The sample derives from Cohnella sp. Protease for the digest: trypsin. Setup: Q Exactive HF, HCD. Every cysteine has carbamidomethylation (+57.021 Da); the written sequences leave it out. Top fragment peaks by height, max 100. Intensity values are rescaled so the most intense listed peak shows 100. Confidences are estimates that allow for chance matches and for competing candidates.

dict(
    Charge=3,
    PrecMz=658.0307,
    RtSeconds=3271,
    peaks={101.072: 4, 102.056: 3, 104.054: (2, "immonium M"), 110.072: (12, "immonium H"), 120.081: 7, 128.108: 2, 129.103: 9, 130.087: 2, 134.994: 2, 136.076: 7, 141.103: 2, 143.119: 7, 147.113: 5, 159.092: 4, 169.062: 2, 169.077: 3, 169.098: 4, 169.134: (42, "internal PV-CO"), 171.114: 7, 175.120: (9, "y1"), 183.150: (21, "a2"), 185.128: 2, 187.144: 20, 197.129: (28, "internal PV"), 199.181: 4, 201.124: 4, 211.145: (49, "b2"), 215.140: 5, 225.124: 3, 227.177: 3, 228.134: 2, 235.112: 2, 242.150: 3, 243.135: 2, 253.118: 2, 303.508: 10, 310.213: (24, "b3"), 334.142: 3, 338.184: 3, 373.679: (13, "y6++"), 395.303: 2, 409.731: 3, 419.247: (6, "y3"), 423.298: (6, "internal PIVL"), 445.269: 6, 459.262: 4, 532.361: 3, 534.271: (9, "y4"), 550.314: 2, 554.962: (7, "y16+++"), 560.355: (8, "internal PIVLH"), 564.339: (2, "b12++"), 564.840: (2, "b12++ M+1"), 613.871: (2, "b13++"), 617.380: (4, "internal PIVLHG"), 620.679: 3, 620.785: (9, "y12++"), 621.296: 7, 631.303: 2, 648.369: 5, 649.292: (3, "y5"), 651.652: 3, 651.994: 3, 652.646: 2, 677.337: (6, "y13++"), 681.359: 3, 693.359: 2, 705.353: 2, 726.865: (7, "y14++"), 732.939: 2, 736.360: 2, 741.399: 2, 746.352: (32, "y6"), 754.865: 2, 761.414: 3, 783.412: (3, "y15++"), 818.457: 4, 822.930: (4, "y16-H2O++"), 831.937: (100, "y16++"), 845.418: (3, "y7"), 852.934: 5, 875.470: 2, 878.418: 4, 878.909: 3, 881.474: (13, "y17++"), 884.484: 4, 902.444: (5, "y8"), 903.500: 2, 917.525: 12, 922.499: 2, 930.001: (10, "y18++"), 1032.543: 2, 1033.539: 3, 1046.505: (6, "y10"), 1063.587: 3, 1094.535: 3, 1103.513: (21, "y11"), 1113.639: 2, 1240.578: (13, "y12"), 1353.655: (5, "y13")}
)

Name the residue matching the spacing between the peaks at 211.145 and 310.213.
The distance between the peaks is 99.068, which fits the residue mass of valine (V), 99.068.

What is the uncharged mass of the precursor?
1971.070 Da. Working: subtract the proton mass 1.00728 from the m/z, then multiply by 3.

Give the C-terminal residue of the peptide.
R, that is, arginine.

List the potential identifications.
IPVPIVLHGGSGVPDDMIR 0.99